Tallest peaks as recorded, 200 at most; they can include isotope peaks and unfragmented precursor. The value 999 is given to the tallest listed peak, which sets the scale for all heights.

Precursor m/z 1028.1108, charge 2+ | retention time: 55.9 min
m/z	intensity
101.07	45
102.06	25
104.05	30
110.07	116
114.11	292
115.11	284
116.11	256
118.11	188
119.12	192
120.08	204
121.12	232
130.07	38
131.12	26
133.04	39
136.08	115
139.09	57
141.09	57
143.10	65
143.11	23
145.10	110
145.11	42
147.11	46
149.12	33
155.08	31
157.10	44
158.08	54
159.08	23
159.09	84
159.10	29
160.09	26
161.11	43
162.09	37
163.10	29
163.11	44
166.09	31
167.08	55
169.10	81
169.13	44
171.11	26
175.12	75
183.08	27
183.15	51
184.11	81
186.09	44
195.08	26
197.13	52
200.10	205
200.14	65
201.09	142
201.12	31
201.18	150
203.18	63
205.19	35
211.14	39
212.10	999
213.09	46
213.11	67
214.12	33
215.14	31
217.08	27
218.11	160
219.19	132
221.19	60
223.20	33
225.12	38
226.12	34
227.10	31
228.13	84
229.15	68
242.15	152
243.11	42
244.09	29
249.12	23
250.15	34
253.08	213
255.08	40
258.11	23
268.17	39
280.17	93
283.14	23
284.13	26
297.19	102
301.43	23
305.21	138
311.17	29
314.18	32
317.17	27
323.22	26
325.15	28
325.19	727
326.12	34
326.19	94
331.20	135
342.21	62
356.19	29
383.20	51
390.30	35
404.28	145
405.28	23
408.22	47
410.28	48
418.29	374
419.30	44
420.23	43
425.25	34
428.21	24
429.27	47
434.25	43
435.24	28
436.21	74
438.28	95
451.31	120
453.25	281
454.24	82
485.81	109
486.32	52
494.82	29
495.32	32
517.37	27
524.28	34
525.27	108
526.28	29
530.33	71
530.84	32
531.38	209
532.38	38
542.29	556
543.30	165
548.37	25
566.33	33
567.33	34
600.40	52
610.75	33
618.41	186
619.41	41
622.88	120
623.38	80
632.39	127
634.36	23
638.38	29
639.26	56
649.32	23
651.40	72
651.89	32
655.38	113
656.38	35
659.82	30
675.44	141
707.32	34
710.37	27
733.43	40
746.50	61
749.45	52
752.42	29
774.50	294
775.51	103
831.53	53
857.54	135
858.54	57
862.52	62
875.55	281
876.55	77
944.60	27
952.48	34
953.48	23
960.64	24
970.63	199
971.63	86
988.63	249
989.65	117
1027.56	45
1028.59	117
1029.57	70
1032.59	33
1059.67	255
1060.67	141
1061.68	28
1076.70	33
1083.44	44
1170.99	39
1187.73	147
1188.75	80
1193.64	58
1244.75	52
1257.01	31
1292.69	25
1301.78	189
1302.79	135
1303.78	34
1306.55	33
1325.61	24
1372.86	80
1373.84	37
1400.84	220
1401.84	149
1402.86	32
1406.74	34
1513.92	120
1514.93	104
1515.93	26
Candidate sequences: {"[+304.2054]-LLSGVTIAQGGVLPNIQA": "very high, 99%"}
Modified residues: an iTRAQ 8-plex tag on the N-terminus
Formula: C85[13C]7H159N24[15N]O27
Theoretical neutral mass: 2054.2042 Da
Precursor mass error: +1.4 ppm
Intensity explained: 50%
Cleavages seen: 15 of 17
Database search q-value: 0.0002
Neutral mass: 2054.207 Da
Cleavage: one end was not made by the enzyme
Labelled peaks:
101.07 → immonium Q
114.11 → reporter
115.11 → reporter
116.11 → reporter
118.11 → reporter
119.12 → reporter
121.12 → reporter
200.10 → y2-H2O
201.09 → y2-NH3
214.12 → int(GGV)
218.11 → y2
243.11 → int(QGG)
314.18 → y3-NH3
325.19 → int(LPN)
326.19 → int(LPN) iso1
331.20 → y3
356.19 → int(NIQ)
390.30 → a1
418.29 → b1
419.30 → b1 iso1
428.21 → y4-NH3
453.25 → int(PNIQ)
525.27 → y5-NH3
531.38 → b2
532.38 → b2 iso1
542.29 → y5
543.30 → y5 iso1
600.40 → b3-H2O
618.41 → b3
619.41 → b3 iso1
655.38 → y6
656.38 → y6 iso1
675.44 → b4
746.50 → a5
774.50 → b5
775.51 → b5 iso1
857.54 → b6-H2O
858.54 → b6-H2O iso1
875.55 → b6
876.55 → b6 iso1
960.64 → a7
970.63 → b7-H2O
971.63 → b7-H2O iso1
988.63 → b7
1059.67 → b8
1060.67 → b8 iso1
1061.68 → b8 iso2
1187.73 → b9
1244.75 → b10
1301.78 → b11
1302.79 → b11 iso1
1400.84 → b12
1401.84 → b12 iso1
1513.92 → b13
1514.93 → b13 iso1
1515.93 → b13 iso2

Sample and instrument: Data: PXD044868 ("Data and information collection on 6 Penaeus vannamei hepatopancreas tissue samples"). The sample was prepared from Penaeus vannamei. Conditions of this sample: material: hepatopancreas; treatment: white spot syndrome virus infection; time: 12 h post infection. Enzyme: trypsin. Source instrument: Q Exactive HF.